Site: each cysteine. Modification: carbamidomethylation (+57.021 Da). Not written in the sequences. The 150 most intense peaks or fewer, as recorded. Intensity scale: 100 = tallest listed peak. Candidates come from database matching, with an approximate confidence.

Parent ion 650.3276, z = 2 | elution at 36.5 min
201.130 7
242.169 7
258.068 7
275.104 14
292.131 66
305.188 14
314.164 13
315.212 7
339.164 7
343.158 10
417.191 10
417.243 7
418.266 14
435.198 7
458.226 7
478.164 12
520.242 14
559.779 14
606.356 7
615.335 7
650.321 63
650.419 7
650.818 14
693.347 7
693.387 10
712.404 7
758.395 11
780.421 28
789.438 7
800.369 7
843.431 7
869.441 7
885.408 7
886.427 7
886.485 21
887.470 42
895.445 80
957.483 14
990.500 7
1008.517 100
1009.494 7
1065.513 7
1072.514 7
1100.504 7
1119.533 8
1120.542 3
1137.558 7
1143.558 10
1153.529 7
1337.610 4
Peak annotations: y3 305.188 | y4 418.266 | y6 606.356 | y7 693.387 | y8 780.421 | y9 895.445 | y10 1008.517 | b2 292.131 | b4 520.242 | b11 1153.529 | y10-H2O 990.500 | y11-NH3 1119.533 | y11-H2O(2+) 559.779 | b2-NH3 275.104 | y11-NH3 13C 1120.542
Top hit: YQLDSSTSISAK
Probability: 99%
Formula: C55H90N14O22
Calculated mass: 1298.6354 Da
Share of listed intensity explained: 50%
Bond coverage: 8 of 11
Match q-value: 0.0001
Observed mass: 1298.641 Da
Order not shown by the fragments: Y1-Q2, T7-S8, S10-A11

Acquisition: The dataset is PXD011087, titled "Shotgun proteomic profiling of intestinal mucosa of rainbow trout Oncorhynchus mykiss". The biological source of the sample is Oncorhynchus mykiss. Sample conditions: material: posterior intestinal mucosa; treatment: Yersinia ruckeri biotype 1 (CSF007-82) bath exposure; time: 3 days post exposure; extract: FASP tryptic digest. The digest was prepared with trypsin. The measurements were made on TripleTOF 5600.